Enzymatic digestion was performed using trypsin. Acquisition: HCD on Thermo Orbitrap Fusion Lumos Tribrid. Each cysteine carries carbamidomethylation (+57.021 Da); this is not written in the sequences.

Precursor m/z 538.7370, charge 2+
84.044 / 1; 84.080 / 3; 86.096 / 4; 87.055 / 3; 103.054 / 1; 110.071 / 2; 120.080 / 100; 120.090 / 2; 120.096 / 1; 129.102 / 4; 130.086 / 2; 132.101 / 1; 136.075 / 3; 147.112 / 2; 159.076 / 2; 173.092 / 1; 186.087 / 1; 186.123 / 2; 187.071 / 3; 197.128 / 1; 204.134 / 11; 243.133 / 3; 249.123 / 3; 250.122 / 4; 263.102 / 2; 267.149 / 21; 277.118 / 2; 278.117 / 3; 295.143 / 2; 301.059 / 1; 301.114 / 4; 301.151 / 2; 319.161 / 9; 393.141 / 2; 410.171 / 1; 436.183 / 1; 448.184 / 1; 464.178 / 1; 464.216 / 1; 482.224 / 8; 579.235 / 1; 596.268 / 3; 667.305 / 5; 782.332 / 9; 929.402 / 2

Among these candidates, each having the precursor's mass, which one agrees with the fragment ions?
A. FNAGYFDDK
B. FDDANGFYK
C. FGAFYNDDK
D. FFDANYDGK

D.

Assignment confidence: 99%
Peak assignments: K-NH3 immonium (84.080); N immonium (87.055); F immonium (120.080); y1-H2O (129.102); y1-NH3 (130.086); Y immonium (136.075); y1 (147.112); internal DA-CO (159.076); internal AN (186.087); y2-H2O (186.123); internal DA (187.071); y2 (204.134); internal FD (263.102); a2 (267.149); b2 (295.143); internal DAN (301.114); y3-H2O (301.151); y3 (319.161); internal NYD (393.141); b3 (410.171); internal FDAN (448.184); internal DANY (464.178); y4-H2O (464.216); y4 (482.224); y5-NH3 (579.235); y5 (596.268); y6 (667.305); y7 (782.332); y8 (929.402)